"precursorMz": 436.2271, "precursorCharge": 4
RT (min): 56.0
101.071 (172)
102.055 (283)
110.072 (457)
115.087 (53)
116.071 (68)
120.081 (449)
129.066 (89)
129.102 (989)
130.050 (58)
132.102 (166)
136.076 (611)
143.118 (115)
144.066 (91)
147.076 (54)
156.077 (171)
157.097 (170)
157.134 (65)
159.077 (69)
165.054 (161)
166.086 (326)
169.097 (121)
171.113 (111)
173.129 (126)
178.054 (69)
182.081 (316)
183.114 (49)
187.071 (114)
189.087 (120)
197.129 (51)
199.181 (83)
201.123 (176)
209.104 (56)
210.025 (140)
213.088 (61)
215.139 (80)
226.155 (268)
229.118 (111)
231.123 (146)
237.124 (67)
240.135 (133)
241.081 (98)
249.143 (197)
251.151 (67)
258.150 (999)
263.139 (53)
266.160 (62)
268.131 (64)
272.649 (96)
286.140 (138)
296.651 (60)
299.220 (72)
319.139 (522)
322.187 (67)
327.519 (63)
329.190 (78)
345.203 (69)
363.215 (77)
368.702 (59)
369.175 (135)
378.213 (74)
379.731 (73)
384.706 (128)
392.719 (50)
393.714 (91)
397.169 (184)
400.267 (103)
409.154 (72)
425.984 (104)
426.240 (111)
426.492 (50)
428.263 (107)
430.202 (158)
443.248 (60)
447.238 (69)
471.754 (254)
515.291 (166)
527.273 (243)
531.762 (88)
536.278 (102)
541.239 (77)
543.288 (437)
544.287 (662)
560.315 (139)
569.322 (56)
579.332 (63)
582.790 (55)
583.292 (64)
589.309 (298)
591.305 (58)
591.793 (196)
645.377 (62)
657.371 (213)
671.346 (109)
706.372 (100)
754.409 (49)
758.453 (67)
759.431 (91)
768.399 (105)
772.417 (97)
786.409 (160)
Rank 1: DTRGLQEGVELPKHY (almost certain, 99%)
Chemical formula: C76H120N22O25
Calculated monoisotopic mass: 1740.8795 Da
Matched intensity: 41%
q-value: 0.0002
Measured neutral mass: 1740.879 Da
Fragment ions: 182.081 [y1]; 319.139 [y2]; 447.238 [y3]; 544.287 [y4]; 272.649 [y4^2]; 657.371 [y5]; 329.190 [y5^2]; 786.409 [y6]; 393.714 [y6^2]; 443.248 [y7^2]; 471.754 [y8^2]; 536.278 [y9^2]; 430.202 [b4]; 543.288 [b5]; 671.346 [b6]; 768.399 [y6-H2O]; 384.706 [y6-H2O^2]; 527.273 [y9-H2O^2]; 591.305 [y10-H2O^2]; 591.793 [y10-NH3^2]; 754.409 [y13-H2O^2]; 263.139 [b5-H2O^2]; 189.087 [a2]; 515.291 [a5]; 268.131 [int. EGV-H2O]; 286.140 [int. EGV]; 363.215 [int. PKH]; 428.263 [int. TRGL]; 101.071 [immonium Q]; 102.055 [immonium E]; 110.072 [immonium H]; 136.076 [immonium Y]

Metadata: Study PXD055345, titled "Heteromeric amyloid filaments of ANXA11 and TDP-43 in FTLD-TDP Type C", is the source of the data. Species: Homo sapiens. Recorded for this sample: material: prefrontal cortex, sarkosyl-insoluble filament extract; clinical group: FTLD-TDP type C; extract: sarkosyl-insoluble, chymotrypsin digest; fraction: 3. Cleavage enzyme: chymotrypsin. Fragment spectra were generated by HCD and measured on Q Exactive Plus.